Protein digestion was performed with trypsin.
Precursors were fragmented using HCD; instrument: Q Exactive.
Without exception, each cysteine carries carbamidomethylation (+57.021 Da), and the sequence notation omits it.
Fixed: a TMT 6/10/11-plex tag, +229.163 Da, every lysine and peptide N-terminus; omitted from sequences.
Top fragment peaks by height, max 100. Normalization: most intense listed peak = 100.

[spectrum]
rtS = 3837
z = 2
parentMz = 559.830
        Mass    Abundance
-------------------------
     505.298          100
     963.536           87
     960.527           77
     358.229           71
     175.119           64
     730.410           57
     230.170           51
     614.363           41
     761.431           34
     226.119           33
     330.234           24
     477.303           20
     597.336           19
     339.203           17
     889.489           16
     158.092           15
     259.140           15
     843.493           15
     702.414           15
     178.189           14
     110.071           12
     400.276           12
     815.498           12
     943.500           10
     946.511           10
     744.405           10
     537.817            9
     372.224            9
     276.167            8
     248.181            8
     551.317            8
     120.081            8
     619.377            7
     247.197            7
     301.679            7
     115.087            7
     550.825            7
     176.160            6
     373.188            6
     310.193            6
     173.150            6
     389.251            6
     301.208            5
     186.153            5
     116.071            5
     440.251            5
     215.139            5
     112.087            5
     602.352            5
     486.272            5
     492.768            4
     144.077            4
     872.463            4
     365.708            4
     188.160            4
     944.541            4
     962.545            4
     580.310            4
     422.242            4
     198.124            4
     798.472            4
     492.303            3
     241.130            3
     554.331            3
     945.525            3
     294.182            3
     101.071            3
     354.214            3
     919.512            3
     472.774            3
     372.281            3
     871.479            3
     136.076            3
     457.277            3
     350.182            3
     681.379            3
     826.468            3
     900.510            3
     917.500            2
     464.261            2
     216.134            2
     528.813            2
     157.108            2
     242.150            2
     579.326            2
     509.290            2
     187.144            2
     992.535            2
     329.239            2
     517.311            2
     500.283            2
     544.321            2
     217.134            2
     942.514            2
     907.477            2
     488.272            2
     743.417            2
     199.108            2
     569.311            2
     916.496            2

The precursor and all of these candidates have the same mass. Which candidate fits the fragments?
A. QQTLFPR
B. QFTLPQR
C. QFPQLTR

The answer is C, QFPQLTR.

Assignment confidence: high, 99%
What each peak is:
Q immonium 101.071
R-NH3 immonium 112.087
F immonium 120.081
y1-H2O 157.108
y1-NH3 158.092
y1 175.119
internal LT-CO 187.144
internal PQ-CO 198.124
internal LT 215.139
internal PQ 226.119
cleaved tag 230.170
internal QL 242.150
y2-NH3 259.140
y2 276.167
a1 330.234
internal PQL 339.203
b1 358.229
y3-NH3 372.224
internal FPQ 373.188
y3 389.251
internal PQLT 440.251
a2 477.303
internal FPQL 486.272
b2-NH3 488.272
y4-NH3 500.283
b2 505.298
y4 517.311
precursor-H2O^2+ 550.825
precursor-NH3^2+ 551.317
y5-NH3 597.336
b3 602.352
y5 614.363
a4 702.414
b4 730.410
y6-H2O 743.417
y6-NH3 744.405
y6 761.431
a5 815.498
b5-NH3 826.468
b5 843.493
b6 944.541